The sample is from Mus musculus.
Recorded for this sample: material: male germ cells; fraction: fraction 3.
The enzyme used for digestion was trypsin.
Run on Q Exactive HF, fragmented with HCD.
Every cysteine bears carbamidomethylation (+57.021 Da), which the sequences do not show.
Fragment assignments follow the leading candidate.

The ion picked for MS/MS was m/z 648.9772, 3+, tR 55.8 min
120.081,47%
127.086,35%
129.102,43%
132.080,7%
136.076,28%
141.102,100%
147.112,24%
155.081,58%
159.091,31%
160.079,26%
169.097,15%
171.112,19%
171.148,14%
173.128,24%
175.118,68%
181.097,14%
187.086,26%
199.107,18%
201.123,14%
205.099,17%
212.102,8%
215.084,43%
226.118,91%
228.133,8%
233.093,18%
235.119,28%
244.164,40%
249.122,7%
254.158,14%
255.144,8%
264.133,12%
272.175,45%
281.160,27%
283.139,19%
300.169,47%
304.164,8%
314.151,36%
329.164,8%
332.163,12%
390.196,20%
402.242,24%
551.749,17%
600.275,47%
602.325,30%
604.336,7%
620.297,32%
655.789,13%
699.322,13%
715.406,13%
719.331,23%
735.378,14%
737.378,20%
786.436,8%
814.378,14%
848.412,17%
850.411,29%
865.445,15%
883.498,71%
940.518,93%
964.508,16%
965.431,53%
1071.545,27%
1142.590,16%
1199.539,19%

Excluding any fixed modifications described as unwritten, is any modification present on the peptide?
Yes, the following: deamidation on N9.

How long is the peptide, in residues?
16 residues.

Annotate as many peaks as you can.
120.08 = Imm-F; 159.09 = Imm-W; 175.12 = y1; 272.18 = a2; 300.17 = b2; 551.75 = y9²⁺; 600.28 = y10²⁺; 699.32 = y12²⁺; 735.38 = y6; 814.38 = y14-H2O²⁺; 850.41 = y7; 965.43 = y8; 1199.54 = y10

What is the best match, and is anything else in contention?
LWFTPTPHN[Deamidated]DKEAMTR - confident

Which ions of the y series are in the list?
y1, y6, y7, y8, y9, y10 and y12.